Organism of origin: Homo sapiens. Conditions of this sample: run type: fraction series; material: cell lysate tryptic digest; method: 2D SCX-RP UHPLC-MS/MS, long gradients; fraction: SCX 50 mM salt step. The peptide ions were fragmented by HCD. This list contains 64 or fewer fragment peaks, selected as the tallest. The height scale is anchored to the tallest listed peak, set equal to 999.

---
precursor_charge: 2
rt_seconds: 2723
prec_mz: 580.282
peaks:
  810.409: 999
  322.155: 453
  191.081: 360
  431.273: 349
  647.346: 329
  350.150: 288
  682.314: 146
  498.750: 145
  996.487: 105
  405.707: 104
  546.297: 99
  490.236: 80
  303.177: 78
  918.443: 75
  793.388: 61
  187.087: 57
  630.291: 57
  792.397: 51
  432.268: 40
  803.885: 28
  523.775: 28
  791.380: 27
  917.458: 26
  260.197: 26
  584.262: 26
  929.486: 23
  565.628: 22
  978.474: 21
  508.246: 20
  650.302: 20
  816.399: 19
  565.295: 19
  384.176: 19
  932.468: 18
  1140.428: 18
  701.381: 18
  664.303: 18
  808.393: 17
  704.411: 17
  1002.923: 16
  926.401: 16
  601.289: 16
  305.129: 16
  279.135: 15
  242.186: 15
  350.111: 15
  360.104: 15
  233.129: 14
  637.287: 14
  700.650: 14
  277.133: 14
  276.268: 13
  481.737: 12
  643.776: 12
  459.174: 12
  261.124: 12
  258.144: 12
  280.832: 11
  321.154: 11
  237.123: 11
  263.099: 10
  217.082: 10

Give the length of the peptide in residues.
8 residues long.

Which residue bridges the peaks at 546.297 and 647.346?
Subtraction gives 101.049, which matches the residue mass of threonine (T) (101.048).

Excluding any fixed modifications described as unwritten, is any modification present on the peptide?
Negative.

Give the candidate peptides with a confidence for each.
YWYTDQRK (very strong, 99%)

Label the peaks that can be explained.
217.082: int. TD, 322.155: a2, 350.150: b2, 405.707: y6++, 431.273: y3, 490.236: y7-NH3++, 498.750: y7++, 546.297: y4, 647.346: y5, 792.397: y6-H2O, 793.388: y6-NH3, 810.409: y6, 978.474: y7-H2O, 996.487: y7

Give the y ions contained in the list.
y3, y4, y5, y6 and y7.

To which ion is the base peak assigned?
m/z 810.409: y6, the last 6 residues (YTDQRK), charge 1+.